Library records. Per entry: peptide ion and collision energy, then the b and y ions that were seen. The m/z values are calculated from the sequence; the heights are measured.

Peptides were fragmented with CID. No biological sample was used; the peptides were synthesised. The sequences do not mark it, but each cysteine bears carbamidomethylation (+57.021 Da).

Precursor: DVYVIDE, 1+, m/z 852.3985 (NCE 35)
263.087 <3> y2, 376.171 <3> y3, 378.166 <34> b3, 475.240 <10> y4
477.234 <94> b4, 590.318 <100> b5, 638.303 <17> y5, 705.345 <33> b6
737.372 <2> y6

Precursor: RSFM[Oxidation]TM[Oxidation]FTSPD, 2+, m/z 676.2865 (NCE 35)
231.098 <42> y2, 318.130 <13> y3, 419.177 <2> y4, 467.202 <1> b7++
517.725 <5> b8++, 538.244 <4> b4, 561.241 <7> b9++, 566.246 <6> y5
609.768 <30> b10++, 639.292 <5> b5, 786.327 <6> b6, 814.329 <3> y7
933.396 <11> b7, 1034.443 <26> b8, 1121.475 <100> b9

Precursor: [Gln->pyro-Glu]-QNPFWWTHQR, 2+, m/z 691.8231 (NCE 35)
303.178 <10> y2, 323.135 <19> b3, 440.236 <25> y3, 457.225 <8> y6++
470.203 <44> b4, 530.759 <2> y7++, 540.738 <2> b8++, 541.284 <66> y4
579.286 <37> y8++, 604.767 <2> b9++, 636.307 <4> y9++, 656.283 <43> b5
727.363 <100> y5, 842.362 <8> b6, 913.443 <36> y6, 943.410 <4> b7
1060.511 <3> y7, 1080.469 <5> b8, 1208.527 <6> b9

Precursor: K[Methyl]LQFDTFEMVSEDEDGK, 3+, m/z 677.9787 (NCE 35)
204.134 <1> y2, 319.161 <3> y3, 374.205 <1> b6++, 384.261 <1> b3
390.156 <2> y7++, 439.691 <7> y8++, 448.204 <4> y4, 505.211 <9> y9++
512.261 <11> b8++, 531.329 <3> b4, 563.231 <18> y5, 569.732 <5> y10++
577.781 <35> b9++, 627.315 <100> b10++, 643.266 <3> y11++, 646.356 <7> b5
670.831 <6> b11++, 692.273 <21> y6, 735.353 <8> b12++, 747.404 <2> b6
751.304 <2> y13++, 779.305 <70> y7, 792.866 <8> b13++, 824.838 <2> y14++
857.387 <11> b14++, 878.374 <15> y8, 894.472 <6> b7, 914.901 <13> b15++
943.412 <4> b16++, 1009.414 <5> y9, 1023.515 <11> b8, 1138.457 <1> y10
1154.555 <11> b9, 1253.623 <1> b10

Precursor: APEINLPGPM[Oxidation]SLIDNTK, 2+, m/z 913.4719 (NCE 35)
298.140 <2> b3, 362.203 <3> y3, 411.224 <3> b4, 477.230 <3> y4
525.267 <7> b5, 590.314 <2> y5, 594.800 <5> y11++, 638.351 <28> b6
651.342 <1> y12++, 708.364 <4> y13++, 735.404 <2> b7, 764.906 <4> y14++
790.430 <2> y7, 792.425 <3> b8, 829.427 <1> y15++, 877.953 <2> y16++
1034.519 <3> y9, 1036.513 <2> b10, 1091.540 <5> y10, 1188.593 <100> y11
1236.629 <1> b12, 1301.677 <9> y12, 1349.713 <5> b13, 1415.720 <9> y13
1464.740 <4> b14, 1528.804 <2> y14

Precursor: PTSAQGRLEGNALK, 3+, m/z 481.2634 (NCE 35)
147.113 <2> y1, 199.108 <7> b2, 260.197 <1> y2, 349.683 <1> b7++
357.177 <1> b4, 445.277 <1> y4, 470.746 <3> b9++, 502.298 <3> y5
543.307 <6> y10++, 556.278 <4> b11++, 578.825 <15> y11++, 591.797 <7> b12++
622.341 <100> y12++, 631.341 <2> y6, 648.339 <4> b13++, 672.865 <57> y13++
698.358 <1> b7, 744.425 <1> y7, 811.442 <2> b8

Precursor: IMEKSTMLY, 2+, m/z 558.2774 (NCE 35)
182.081 <29> y1, 245.132 <18> b2, 295.165 <20> y2, 374.174 <6> b3
411.198 <5> b7++, 426.206 <4> y3, 467.740 <30> b8++, 501.735 <4> y8++
502.269 <5> b4, 527.253 <4> y4, 589.301 <2> b5, 614.285 <2> y5
690.349 <10> b6, 742.380 <10> y6, 821.390 <46> b7, 871.423 <72> y7
934.474 <100> b8, 1002.463 <9> y8

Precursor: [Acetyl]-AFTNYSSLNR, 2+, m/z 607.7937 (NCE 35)
175.119 <3> y1, 261.123 <16> b2, 289.162 <27> y2, 362.171 <20> b3
402.246 <18> y3, 427.212 <3> y7++, 476.214 <22> b4, 477.736 <18> y8++
489.278 <48> y4, 551.270 <67> y9++, 576.310 <100> y5, 639.277 <75> b5
726.309 <40> b6, 739.373 <59> y6, 813.341 <4> b7, 853.416 <32> y7
926.425 <10> b8, 954.464 <17> y8, 1040.468 <7> b9

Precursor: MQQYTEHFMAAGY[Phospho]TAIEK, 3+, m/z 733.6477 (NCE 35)
230.642 <1> y4++, 260.106 <18> b2, 276.155 <7> y2, 388.165 <6> b3
389.239 <8> y3, 431.191 <5> y7++, 460.277 <14> y4, 466.710 <25> y8++
502.228 <14> y9++, 533.227 <16> b8++, 551.228 <10> b4, 561.324 <37> y5
567.749 <8> y10++, 598.747 <34> b9++, 634.265 <43> b10++, 641.283 <20> y11++
652.276 <12> b5, 669.784 <42> b11++, 698.295 <15> b12++, 709.812 <13> y12++
774.334 <9> y13++, 781.319 <2> b6, 804.354 <15> y6, 819.809 <6> b13++
824.857 <28> y14++, 861.375 <75> y7, 870.333 <7> b14++, 905.852 <3> b15++
906.389 <65> y15++, 918.377 <9> b7, 932.412 <57> y8, 962.394 <100> b16++
970.418 <55> y16++, 1003.450 <55> y9, 1026.915 <12> b17++, 1034.448 <3> y17++
1065.446 <4> b8, 1134.490 <8> y10, 1196.486 <6> b9, 1267.523 <7> b10
1281.558 <4> y11, 1338.561 <2> b11

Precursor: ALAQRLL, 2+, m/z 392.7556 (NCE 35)
132.102 <4> y1, 185.128 <34> b2, 245.186 <3> y2, 256.166 <9> b3
300.695 <16> y5++, 327.208 <7> b6++, 357.237 <6> y6++, 384.224 <10> b4
401.287 <8> y3, 529.346 <19> y4, 540.325 <4> b5, 600.383 <100> y5
653.409 <14> b6

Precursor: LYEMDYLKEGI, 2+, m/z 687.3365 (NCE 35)
277.155 <19> b2, 318.166 <9> y3, 406.197 <21> b3, 446.261 <60> y4
484.742 <2> y8++, 528.757 <7> b8++, 537.238 <15> b4, 549.263 <9> y9++
559.345 <32> y5, 593.278 <21> b9++, 621.789 <100> b10++, 630.794 <38> y10++
652.265 <22> b5, 722.408 <28> y6, 815.328 <25> b6, 837.435 <38> y7
928.412 <59> b7, 968.476 <42> y8, 1056.507 <23> b8, 1097.518 <65> y9
1185.550 <22> b9, 1242.571 <16> b10, 1260.582 <3> y10